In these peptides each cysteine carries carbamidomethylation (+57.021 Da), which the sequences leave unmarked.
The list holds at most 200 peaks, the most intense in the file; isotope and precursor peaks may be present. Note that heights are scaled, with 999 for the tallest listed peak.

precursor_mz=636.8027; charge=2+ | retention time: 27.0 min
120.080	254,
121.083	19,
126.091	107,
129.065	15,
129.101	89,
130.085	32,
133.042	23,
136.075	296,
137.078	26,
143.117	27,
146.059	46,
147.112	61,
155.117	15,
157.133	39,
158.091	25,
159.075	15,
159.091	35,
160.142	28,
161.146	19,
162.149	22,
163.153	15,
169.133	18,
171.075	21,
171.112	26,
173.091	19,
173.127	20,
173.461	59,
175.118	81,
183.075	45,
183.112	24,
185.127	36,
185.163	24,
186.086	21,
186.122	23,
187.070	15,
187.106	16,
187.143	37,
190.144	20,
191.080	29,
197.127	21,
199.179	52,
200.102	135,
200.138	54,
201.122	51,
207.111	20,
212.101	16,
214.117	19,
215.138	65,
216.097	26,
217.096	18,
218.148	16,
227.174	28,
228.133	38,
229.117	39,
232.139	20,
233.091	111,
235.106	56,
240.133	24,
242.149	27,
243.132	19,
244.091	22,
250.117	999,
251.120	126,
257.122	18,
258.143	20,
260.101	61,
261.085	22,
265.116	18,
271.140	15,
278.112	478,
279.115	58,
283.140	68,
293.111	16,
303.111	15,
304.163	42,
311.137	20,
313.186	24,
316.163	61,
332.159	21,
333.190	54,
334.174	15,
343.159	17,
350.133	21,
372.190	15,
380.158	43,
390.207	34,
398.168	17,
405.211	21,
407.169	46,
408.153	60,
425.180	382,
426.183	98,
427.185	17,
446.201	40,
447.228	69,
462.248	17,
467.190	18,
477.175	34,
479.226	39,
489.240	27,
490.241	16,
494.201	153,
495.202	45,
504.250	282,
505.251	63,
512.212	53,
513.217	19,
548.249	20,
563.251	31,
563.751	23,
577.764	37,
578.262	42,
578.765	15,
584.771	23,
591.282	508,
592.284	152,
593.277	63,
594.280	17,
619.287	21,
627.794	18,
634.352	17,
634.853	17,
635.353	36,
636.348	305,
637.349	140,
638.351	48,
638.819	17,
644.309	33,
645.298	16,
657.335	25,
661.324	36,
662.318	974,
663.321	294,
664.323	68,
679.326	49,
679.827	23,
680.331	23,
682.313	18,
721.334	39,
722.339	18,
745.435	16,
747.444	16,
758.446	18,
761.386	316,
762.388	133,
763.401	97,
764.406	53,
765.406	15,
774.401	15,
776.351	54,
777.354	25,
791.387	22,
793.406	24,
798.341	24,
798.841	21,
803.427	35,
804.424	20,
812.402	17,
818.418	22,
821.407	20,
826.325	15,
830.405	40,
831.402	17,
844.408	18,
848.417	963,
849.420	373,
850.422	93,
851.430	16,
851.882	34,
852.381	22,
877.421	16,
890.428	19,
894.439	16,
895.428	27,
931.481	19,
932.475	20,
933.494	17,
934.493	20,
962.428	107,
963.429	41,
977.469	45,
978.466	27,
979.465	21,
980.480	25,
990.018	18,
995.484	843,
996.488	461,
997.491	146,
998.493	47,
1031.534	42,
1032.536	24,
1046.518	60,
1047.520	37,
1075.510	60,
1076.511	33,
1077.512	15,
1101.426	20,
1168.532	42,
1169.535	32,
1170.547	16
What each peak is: 175.118 (y1 +R), 232.139 (y2 +G), 333.190 (y3 +T), 390.207 (y4 +G), 447.228 (y5 +G), 504.250 (y6 +G), 591.282 (y7 +S), 662.318 (y8 +A), 761.386 (y9 +V), 848.417 (y10 +S), 995.484 (y11 +F), 278.112 (b2 +NY), 425.180 (b3 +F), 512.212 (b4 +S), 682.313 (b6 +VA), 158.091 (y1-NH3), 316.163 (y3-NH3), 644.309 (y8-H2O), 645.298 (y8-NH3), 830.405 (y10-H2O), 977.469 (y11-H2O), 489.240 (y11-H2O++), 260.101 (b2-H2O), 261.085 (b2-NH3), 407.169 (b3-H2O), 408.153 (b3-NH3), 494.201 (b4-H2O), 250.117 (a2), 627.794 (precursor-H2O++), 143.117 (int VA-CO), 159.075 (int AS), 171.112 (int VA), 187.106 (int SV), 207.111 (int FS-CO), 216.097 (int ASG), 217.096 (int FS-H2O), 235.106 (int FS), 240.133 (int SVA-H2O), 258.143 (int SVA), 283.140 (int YF-CO), 311.137 (int YF), 334.174 (int FSV), 380.158 (int YFS-H2O), 398.168 (int YFS), 405.211 (int FSVA), 120.080 (F immonium), 136.075 (Y immonium), 121.083 (F immonium isotope), 137.078 (Y immonium isotope), 251.120 (a2 isotope), 279.115 (b2 isotope), 426.183 (b3 isotope), 427.185 (b3 2nd isotope), 495.202 (b4-H2O isotope), 505.251 (y6 isotope), 513.217 (b4 isotope), 592.284 (y7 isotope), 663.321 (y8 isotope), 664.323 (y8 2nd isotope), 762.388 (y9 isotope), 831.402 (y10-H2O isotope), 849.420 (y10 isotope), 850.422 (y10 2nd isotope), 851.430 (y10 3rd isotope), 978.466 (y11-H2O isotope), 979.465 (y11-H2O 2nd isotope), 996.488 (y11 isotope), 997.491 (y11 2nd isotope), 998.493 (y11 3rd isotope)
Call: NYFSVASGGGTGR (very strong)
Mods: none
Chemical formula: C54H81N17O19
Monoisotopic mass: 1271.5895 Da
Precursor error: +1.1 ppm
Intensity explained: 69%
Cleavages seen: 11 of 12
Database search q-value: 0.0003
Order taken from the database: N1-Y2

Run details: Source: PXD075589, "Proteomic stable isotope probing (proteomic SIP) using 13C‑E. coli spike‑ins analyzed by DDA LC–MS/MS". Sample conditions: organism: mouse gut microbiome with Escherichia coli spike-in; material: feces peptides spiked with E. coli peptides; treatment: 13C-labeled E. coli peptide spike-in; dose: 50 atom% 13C. Protease: trypsin. The fragmentation method was HCD, and the measurements were made on Orbitrap Fusion.